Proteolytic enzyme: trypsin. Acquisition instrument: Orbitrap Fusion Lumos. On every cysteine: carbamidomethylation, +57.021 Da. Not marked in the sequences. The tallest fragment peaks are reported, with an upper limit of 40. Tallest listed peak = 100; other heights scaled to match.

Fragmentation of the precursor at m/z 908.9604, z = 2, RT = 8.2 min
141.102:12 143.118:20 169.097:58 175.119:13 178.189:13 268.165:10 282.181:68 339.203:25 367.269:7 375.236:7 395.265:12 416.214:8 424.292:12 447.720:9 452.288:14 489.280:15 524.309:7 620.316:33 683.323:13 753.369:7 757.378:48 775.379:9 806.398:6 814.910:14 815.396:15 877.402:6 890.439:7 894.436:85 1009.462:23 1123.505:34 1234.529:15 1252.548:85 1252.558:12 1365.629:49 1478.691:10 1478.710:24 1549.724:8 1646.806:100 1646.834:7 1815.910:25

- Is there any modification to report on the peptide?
  No.

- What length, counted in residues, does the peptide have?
  16 amino acid residues.

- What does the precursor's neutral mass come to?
  From (m/z − 1.00728) × 2 we get 1815.906 Da.

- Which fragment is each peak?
  175.119 -> y1+, 375.236 -> y3+, 489.280 -> y4+, 620.316 -> y5+, 757.378 -> y6+, 894.436 -> y7+, 1009.462 -> y8+, 1123.505 -> y9+, 1252.548 -> y10+, 1365.629 -> y11+, 683.323 -> y11++, 1478.710 -> y12+, 775.379 -> y13++, 1646.806 -> y14+, 268.165 -> b3+, 339.203 -> b4+, 452.288 -> b5+, 877.402 -> y7-NH3+, 1234.529 -> y10-H2O+, 814.910 -> y14-H2O++, 815.396 -> y14-NH3++, 143.118 -> a2+, 424.292 -> a5+, 141.102 -> int. PA-CO, 169.097 -> int. PA, 282.181 -> int. IPA, 395.265 -> int. IPAL, 524.309 -> int. PALIE

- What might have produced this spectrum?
  GIPALIENDHHMNSIR - very strong

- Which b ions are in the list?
  b3, b4 and b5.

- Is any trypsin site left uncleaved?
  None.